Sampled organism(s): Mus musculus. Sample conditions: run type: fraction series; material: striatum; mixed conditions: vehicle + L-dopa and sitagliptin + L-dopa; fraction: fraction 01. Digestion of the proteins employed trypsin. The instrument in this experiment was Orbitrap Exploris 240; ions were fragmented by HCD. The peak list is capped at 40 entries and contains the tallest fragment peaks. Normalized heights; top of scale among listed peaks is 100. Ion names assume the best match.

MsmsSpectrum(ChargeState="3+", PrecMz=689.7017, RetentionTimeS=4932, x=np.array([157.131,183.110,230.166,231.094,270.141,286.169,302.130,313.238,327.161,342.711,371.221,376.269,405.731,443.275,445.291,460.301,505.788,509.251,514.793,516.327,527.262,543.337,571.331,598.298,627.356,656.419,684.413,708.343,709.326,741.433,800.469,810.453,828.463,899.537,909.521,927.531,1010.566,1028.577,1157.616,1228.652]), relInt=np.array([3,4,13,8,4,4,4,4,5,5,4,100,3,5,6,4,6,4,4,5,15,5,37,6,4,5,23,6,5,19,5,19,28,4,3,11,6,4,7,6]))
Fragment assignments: 230.166 -> intact tag; 231.094 -> int. TE; 302.130 -> int. TEA; 376.269 -> y1; 443.275 -> b2; 509.251 -> y2-H2O; 527.262 -> y2; 543.337 -> a3; 571.331 -> b3; 598.298 -> y3; 656.419 -> a4; 684.413 -> b4; 708.343 -> y4-H2O; 709.326 -> y4-NH3; 741.433 -> b5; 800.469 -> a6; 810.453 -> b6-H2O; 828.463 -> b6; 899.537 -> a7; 909.521 -> b7-H2O; 927.531 -> b7; 1010.566 -> b8-H2O; 1028.577 -> b8; 1157.616 -> b9; 1228.652 -> b10
Match: [TMT6plex]-VNQIGSVTEAIQAC[Trioxidation]K[TMT6plex] (very likely, 90%)
Elemental formula: C81[13C]8H153N21[15N]2O30S
Calculated monoisotopic mass: 2066.1083 Da
Explained intensity: 84%
Cleavages seen: 12 of 14
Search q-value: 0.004
Source protein: Gamma-enolase (Eno2, P17183)
Location: 344-358
Residues the ladder does not order: V1-N2, I11-Q12